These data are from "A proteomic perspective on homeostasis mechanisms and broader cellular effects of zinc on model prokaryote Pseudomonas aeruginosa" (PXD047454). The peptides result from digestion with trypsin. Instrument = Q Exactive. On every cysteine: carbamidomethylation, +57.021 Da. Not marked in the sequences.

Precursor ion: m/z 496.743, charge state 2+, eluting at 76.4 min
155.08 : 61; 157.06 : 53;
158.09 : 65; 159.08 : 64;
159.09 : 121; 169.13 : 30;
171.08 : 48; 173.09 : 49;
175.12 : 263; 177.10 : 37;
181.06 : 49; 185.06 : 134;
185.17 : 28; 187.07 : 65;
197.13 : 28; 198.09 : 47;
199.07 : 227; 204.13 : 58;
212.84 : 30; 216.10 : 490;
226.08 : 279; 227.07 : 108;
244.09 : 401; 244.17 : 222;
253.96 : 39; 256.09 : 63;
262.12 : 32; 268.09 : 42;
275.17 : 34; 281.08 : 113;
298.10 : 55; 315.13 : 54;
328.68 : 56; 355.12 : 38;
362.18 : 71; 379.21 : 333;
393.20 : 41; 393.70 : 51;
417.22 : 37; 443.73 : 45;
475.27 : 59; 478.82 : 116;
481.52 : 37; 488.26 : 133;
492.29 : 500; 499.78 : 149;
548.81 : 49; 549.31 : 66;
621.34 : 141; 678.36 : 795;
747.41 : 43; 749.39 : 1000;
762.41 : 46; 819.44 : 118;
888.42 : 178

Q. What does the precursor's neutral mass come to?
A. Evaluating 2 × (m/z − 1.00728) gives 991.471 Da.

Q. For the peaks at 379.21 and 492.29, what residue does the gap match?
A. The separation is 113.08, consistent with leucine or isoleucine (L/I) at residue mass 113.08.

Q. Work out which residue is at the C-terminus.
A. Arginine (R)

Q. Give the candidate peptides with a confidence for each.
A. NEAGELGFR [99%]

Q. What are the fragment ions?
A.
ion	m/z
y1-NH3	158.09
int(GE-CO)	159.08
y1	175.12
int(GE)	187.07
a2	216.10
b2-H2O	226.08
b2-NH3	227.07
b2	244.09
b3-NH3	298.10
b3	315.13
b4-NH3	355.12
y3-NH3	362.18
y3	379.21
y4-NH3	475.27
y4	492.29
y6	678.36
y7	749.39